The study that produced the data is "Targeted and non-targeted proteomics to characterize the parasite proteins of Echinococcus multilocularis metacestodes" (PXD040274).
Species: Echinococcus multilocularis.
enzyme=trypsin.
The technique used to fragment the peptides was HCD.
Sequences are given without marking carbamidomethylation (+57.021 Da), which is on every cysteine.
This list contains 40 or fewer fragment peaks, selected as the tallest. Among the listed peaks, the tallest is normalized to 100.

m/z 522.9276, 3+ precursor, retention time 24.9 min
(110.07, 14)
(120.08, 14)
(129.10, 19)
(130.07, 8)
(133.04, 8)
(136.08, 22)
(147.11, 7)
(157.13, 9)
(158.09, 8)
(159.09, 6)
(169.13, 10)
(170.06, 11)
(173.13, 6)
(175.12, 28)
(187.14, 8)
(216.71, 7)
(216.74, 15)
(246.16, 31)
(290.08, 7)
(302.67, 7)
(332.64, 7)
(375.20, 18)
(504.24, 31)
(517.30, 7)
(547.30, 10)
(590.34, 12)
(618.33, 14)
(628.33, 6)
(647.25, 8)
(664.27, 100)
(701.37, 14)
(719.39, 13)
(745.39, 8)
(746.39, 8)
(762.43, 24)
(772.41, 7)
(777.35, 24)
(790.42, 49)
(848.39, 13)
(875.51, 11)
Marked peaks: 175.12 [y1]; 246.16 [y2]; 375.20 [y3]; 504.24 [y4]; 664.27 [y5]; 332.64 [y5^2]; 777.35 [y6]; 848.39 [y7]; 547.30 [b4]; 618.33 [b5]; 719.39 [b6]; 790.42 [b7]; 158.09 [y1-NH3]; 647.25 [y5-NH3]; 701.37 [b6-H2O]; 772.41 [b7-H2O]; 590.34 [a5]; 762.43 [a7]; 290.08 [internal-CE]; 133.04 [immonium C(cam)]; 136.08 [immonium Y]
Assignment: YRINATAICEEAR
Confidence: very high, 99%
PTMs: only the fixed ones
Formula: C65H107N21O22S
Calculated mass: 1565.7620 Da
Precursor mass error: -0.7 ppm
Matched intensity: 71%
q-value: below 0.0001
Organism: Echinococcus multilocularis
Order not fixed by the main ion series: Y1-N4